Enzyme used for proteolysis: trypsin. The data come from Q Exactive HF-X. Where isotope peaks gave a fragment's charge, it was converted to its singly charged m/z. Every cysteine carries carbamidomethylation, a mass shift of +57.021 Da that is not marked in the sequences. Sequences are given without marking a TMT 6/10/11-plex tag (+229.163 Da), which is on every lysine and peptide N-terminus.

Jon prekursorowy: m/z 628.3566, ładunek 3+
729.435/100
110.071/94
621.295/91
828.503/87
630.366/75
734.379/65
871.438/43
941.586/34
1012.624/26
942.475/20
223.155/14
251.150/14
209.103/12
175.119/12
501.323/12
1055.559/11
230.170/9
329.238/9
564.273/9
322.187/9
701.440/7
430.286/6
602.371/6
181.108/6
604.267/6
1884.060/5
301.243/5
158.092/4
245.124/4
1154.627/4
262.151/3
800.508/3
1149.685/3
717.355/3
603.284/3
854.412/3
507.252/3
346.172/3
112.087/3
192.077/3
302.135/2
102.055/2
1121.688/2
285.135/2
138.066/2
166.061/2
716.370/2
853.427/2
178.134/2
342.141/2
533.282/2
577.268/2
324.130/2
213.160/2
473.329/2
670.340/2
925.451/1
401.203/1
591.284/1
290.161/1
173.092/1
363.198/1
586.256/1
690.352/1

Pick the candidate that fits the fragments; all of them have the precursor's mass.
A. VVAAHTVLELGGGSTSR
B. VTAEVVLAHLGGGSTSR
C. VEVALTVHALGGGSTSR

Option B. The matched b and y ions number 9 for A, 20 for B and 11 for C.

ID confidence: secure, 99%
Explained peaks: 102.055 (imm E), 110.071 (imm H), 112.087 (imm R-NH3), 158.092 (y1-NH3), 173.092 (int. TA), 175.119 (y1), 181.108 (int. AH-CO), 209.103 (int. AH), 213.160 (int. VL), 223.155 (int. HL-CO), 230.170 (cleaved tag), 245.124 (y2-NH3), 251.150 (int. HL), 262.151 (y2), 301.243 (a1), 302.135 (int. TAE), 322.187 (int. LAH), 329.238 (b1), 346.172 (y3-NH3), 363.198 (y3), 401.203 (int. TAEV), 430.286 (b2), 473.329 (a3), 501.323 (b3), 507.252 (y5), 564.273 (y6), 602.371 (a4), 603.284 (y7-H2O), 604.267 (y7-NH3), 621.295 (y7), 630.366 (b4), 701.440 (a5), 716.370 (y8-H2O), 717.355 (y8-NH3), 729.435 (b5), 734.379 (y8), 800.508 (a6), 828.503 (b6), 853.427 (y9-H2O), 854.412 (y9-NH3), 871.438 (y9), 925.451 (y10-NH3), 941.586 (b7), 942.475 (y10), 1012.624 (b8), 1055.559 (y11), 1121.688 (a9), 1149.685 (b9), 1154.627 (y12)